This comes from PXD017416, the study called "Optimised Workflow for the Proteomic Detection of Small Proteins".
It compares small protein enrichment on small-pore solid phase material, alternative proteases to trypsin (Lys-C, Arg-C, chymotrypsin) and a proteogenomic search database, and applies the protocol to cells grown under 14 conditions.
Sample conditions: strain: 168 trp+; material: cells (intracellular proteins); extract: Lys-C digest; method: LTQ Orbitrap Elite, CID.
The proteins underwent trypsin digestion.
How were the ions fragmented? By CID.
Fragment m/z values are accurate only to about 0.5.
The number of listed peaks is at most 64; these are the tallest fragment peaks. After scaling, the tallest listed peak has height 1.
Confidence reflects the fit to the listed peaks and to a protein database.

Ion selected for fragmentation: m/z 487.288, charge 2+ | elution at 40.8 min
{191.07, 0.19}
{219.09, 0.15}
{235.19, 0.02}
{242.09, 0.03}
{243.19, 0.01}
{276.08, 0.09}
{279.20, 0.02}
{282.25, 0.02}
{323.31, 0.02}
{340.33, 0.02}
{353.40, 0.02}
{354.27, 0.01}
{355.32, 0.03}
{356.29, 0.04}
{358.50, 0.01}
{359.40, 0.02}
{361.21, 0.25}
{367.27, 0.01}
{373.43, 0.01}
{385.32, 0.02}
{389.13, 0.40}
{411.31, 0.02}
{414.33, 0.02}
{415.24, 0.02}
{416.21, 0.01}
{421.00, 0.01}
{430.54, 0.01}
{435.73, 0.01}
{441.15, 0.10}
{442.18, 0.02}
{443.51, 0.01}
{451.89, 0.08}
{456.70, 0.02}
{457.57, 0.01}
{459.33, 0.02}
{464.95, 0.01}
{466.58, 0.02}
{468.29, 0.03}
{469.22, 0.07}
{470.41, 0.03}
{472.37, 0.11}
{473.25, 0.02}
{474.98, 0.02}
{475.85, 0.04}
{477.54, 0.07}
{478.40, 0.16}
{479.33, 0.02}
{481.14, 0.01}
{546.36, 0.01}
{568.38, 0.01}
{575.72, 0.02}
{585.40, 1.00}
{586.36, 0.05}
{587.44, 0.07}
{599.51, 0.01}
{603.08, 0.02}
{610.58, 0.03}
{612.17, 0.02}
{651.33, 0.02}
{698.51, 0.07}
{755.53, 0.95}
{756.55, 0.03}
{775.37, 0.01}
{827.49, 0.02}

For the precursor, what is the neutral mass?
Multiplying (m/z − 1.00728) by 2 gives a neutral mass of 972.561 Da.

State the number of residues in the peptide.
It has 9 residues.

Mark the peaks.
a2 191.07, b2 219.09, y2 or b3 276.08, a4 361.21, b4 389.13, y8 2+ 451.89, b5-H2O 468.29, precursor-H2O 2+ 478.40, y5 585.40, y5 iso1 586.36, y7 755.53, y7 iso1 756.55

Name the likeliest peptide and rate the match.
AFGIPLVEK [near certain]